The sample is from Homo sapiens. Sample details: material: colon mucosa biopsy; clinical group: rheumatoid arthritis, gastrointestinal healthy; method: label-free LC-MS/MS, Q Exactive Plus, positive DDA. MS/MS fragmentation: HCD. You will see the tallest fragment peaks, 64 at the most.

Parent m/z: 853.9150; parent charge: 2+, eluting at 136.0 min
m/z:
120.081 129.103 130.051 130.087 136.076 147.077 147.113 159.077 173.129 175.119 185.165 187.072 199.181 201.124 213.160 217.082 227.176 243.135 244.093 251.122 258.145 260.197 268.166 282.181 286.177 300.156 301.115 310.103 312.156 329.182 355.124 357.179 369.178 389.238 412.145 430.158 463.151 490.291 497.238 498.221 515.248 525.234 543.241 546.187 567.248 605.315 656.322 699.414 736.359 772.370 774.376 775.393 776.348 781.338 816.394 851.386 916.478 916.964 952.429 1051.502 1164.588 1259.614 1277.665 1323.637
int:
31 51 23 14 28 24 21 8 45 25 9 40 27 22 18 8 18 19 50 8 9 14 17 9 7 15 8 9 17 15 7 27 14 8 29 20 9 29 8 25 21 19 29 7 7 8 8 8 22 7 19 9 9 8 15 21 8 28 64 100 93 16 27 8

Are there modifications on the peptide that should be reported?
None to report.

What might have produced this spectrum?
GEGGEIIVTDMDTIEK (very strong, 99%)

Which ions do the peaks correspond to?
y1: 147.113
y3: 389.238
y4: 490.291
y5: 605.315
y6: 736.359
y7: 851.386
y8: 952.429
y9: 1051.502
y10: 1164.588
y11: 1277.665
b2: 187.072
b3: 244.093
b4: 301.115
b5: 430.158
b6: 543.241
b7: 656.322
y1-H2O: 129.103
y1-NH3: 130.087
y2-H2O: 258.145
y15-H2O^2: 816.394
b5-H2O: 412.145
b6-H2O: 525.234
a2: 159.077
a6: 515.248
VT-CO internal: 173.129
IV-CO internal: 185.165
II-CO internal: 199.181
VT internal: 201.124
IV internal: 213.160
TD internal: 217.082
II internal: 227.176
EI internal: 243.135
GEI internal: 300.156
GGEI internal: 357.179
TDMD internal: 463.151

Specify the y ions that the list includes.
y1, y3, y4, y5, y6, y7, y8, y9, y10 and y11.